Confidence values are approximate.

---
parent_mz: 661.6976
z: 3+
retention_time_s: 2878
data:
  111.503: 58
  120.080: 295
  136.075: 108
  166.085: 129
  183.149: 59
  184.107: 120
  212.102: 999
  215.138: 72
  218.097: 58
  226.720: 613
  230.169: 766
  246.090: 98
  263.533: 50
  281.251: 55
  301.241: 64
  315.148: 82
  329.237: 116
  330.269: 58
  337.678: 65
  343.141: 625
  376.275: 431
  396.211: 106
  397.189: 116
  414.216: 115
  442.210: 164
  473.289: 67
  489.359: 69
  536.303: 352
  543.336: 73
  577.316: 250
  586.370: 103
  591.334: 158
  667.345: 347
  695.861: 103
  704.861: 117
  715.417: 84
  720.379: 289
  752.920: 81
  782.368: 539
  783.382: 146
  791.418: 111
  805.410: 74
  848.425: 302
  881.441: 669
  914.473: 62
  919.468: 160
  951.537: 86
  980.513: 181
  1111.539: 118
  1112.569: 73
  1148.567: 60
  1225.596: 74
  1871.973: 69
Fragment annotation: 166.085 (y1), 951.537 (y6), 329.237 (b1), 591.334 (b3), 720.379 (b4), 791.418 (b5), 848.425 (b6), 919.468 (b7), 752.920 (b10(2+)), 301.241 (a1), 120.080 (imm(F)), 230.169 (tag ion)
Candidate peptides:
  [TMT6plex]-VFDEAGALDK[TMT6plex]LEAF (near certain, 99%)
Modifications: a TMT 6/10/11-plex tag on the N-terminus and a TMT 6/10/11-plex tag on K10
Formula: C86[13C]8H145N17[15N]2O27
Calculated monoisotopic mass: 1982.0766 Da
Error: -2.9 ppm
Explained intensity: 25%
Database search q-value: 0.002
Protein's organism: Arabidopsis thaliana
Precursor neutral mass: 1982.071 Da
Cleavage: one end was not made by the enzyme

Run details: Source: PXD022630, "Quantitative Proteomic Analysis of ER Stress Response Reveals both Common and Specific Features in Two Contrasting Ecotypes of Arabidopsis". The sample derives from Arabidopsis thaliana. Sample conditions: material: whole seedlings. Proteins were digested with trypsin. Instrument = Q Exactive; fragmentation = HCD.